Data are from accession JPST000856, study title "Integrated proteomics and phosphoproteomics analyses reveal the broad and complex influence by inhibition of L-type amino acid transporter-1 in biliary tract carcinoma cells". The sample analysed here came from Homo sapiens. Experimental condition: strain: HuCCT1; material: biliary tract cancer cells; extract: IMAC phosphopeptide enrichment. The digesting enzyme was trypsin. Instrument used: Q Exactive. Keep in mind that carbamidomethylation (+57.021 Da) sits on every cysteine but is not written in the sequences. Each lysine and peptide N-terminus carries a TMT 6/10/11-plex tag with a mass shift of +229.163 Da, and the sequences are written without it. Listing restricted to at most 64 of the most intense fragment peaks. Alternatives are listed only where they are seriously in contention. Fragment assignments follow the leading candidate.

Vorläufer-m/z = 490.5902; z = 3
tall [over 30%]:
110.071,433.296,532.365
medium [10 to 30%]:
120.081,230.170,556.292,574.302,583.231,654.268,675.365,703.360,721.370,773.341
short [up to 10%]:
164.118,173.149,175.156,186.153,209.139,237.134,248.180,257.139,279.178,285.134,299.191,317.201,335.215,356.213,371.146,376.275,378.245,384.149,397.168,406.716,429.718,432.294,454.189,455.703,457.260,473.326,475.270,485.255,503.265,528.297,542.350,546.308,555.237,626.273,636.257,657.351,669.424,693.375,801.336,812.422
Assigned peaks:
376.275 → y1 +K
433.296 → y2 +G
532.365 → y3 +V
669.424 → y4 +H
335.215 → y4++
397.168 → b1 +S[Phospho]
454.189 → b2 +G
583.231 → b3 +E
654.268 → b4 +A
801.336 → b5 +F
528.297 → y8-H2O++
356.213 → b2-H3PO4
485.255 → b3-H3PO4
556.292 → b4-H3PO4
636.257 → b4-H2O
703.360 → b5-H3PO4
555.237 → a3
626.273 → a4
773.341 → a5
209.139 → internal-HV-CO
237.134 → internal-HV
257.139 → internal-FH-CO
285.134 → internal-FH
110.071 → imm H
120.081 → imm F
230.170 → intact tag
Possible peptides: {"S[Phospho]GEAFHVGK": 0.99}
Modified residues: phosphorylation on S1
Error: +0.4 ppm
Bonds covered: 8 of 8
Organism: Bos taurus